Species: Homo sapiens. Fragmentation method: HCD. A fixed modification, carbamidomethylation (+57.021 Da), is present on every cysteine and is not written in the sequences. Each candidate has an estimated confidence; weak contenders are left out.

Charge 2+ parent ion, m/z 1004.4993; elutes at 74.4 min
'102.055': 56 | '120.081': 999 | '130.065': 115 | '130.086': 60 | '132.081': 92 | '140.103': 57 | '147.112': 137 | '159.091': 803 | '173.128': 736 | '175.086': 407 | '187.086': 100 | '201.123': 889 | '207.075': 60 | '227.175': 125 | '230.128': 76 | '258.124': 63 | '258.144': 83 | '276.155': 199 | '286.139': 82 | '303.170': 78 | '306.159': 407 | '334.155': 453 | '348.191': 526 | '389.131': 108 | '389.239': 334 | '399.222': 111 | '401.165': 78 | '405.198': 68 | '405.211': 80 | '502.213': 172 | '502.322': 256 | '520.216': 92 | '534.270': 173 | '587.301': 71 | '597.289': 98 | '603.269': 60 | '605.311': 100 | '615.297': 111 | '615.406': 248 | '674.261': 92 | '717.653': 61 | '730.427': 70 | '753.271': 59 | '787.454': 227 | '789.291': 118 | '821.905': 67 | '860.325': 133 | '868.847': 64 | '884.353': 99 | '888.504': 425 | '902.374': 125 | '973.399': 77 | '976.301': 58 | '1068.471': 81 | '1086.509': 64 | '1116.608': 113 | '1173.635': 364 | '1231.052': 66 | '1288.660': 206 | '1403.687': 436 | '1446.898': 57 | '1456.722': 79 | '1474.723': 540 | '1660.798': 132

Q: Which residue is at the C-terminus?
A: It is lysine (K).

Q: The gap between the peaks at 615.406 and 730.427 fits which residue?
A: A gap of 115.021 fits aspartate (D), residue mass 115.027.

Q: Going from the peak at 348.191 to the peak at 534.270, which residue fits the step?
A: Gap: 186.079 | Match: tryptophan (W) | Residue mass: 186.079

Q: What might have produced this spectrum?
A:
1. SIFWADDGLDTGDLLLQ[+0.9840]K	99%

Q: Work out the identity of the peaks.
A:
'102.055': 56 unassigned | '120.081': 999 immonium F | '130.065': 115 unassigned | '130.086': 60 y1-NH3 | '132.081': 92 unassigned | '140.103': 57 unassigned | '147.112': 137 y1 | '159.091': 803 immonium W | '173.128': 736 a2 | '175.086': 407 unassigned | '187.086': 100 unassigned | '201.123': 889 b2 | '207.075': 60 unassigned | '227.175': 125 LL internal | '230.128': 76 WA-CO internal | '258.124': 63 WA internal | '258.144': 83 y2-H2O | '276.155': 199 y2 | '286.139': 82 DGL internal | '303.170': 78 unassigned | '306.159': 407 FW-CO internal | '334.155': 453 FW internal | '348.191': 526 b3 | '389.131': 108 DTGD internal | '389.239': 334 y3 | '399.222': 111 GDLL internal | '401.165': 78 DDGL internal | '405.198': 68 unassigned | '405.211': 80 unassigned | '502.213': 172 unassigned | '502.322': 256 y4 | '520.216': 92 FWAD internal | '534.270': 173 b4 | '587.301': 71 b5-H2O | '597.289': 98 unassigned | '603.269': 60 unassigned | '605.311': 100 b5 | '615.297': 111 unassigned | '615.406': 248 y5 | '674.261': 92 unassigned | '717.653': 61 unassigned | '730.427': 70 y6 | '753.271': 59 unassigned | '787.454': 227 y7 | '789.291': 118 unassigned | '821.905': 67 y15-H2O^2 | '860.325': 133 unassigned | '868.847': 64 unassigned | '884.353': 99 unassigned | '888.504': 425 y8 | '902.374': 125 unassigned | '973.399': 77 unassigned | '976.301': 58 unassigned | '1068.471': 81 unassigned | '1086.509': 64 unassigned | '1116.608': 113 y10 | '1173.635': 364 y11 | '1231.052': 66 unassigned | '1288.660': 206 y12 | '1403.687': 436 y13 | '1446.898': 57 unassigned | '1456.722': 79 y14-H2O | '1474.723': 540 y14 | '1660.798': 132 y15